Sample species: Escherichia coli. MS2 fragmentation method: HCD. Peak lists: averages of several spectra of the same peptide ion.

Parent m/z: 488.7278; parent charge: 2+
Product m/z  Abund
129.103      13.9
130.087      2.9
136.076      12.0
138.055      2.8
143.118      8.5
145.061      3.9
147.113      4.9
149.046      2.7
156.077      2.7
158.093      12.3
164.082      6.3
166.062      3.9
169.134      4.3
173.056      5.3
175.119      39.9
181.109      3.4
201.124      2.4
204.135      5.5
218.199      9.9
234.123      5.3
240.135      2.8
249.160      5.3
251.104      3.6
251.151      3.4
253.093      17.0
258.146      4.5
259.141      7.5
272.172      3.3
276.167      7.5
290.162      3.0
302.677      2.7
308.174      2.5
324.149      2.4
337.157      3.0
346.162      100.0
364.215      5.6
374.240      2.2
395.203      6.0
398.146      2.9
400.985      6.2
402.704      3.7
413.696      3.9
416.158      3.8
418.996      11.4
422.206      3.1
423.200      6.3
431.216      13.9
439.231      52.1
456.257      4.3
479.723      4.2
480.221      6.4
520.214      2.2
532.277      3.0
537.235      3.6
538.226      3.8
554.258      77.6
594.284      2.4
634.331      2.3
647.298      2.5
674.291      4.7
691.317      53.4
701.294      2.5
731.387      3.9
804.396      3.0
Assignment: N[Deamidated]GIHDYTR, 99%
Modifications: deamidation on N1; Molecular formula: C41H61N13O15; Cleavages seen: 7 of 7; From protein: Cell division protein FtsB (ftsB, P0A6S5); Species: Escherichia coli
Peak labels: 346.16 -> y5++, 554.26 -> y4, 691.32 -> y5, 439.23 -> y3, 175.12 -> y1, 253.09 -> int(HD), 431.22 -> y7++, 158.09 -> y1-NH3, 136.08 -> Y immonium, 276.17 -> y2, 259.14 -> y2-NH3, 480.22 -> precursor-NH3++, 423.20 -> b4, 395.20 -> a4, 173.06 -> b2, 674.29 -> y5-NH3, 258.15 -> a3, 479.72 -> precursor-H2O++, 145.06 -> a2, 538.23 -> b5, 416.16 -> int(HDY), 402.70 -> y6++, 537.24 -> y4-NH3, 251.15 -> int(IH), 422.21 -> y3-NH3, 337.16 -> y5-H2O++, 804.40 -> y6, 308.17 -> int(GIH), 701.29 -> b6, 520.21 -> b5-H2O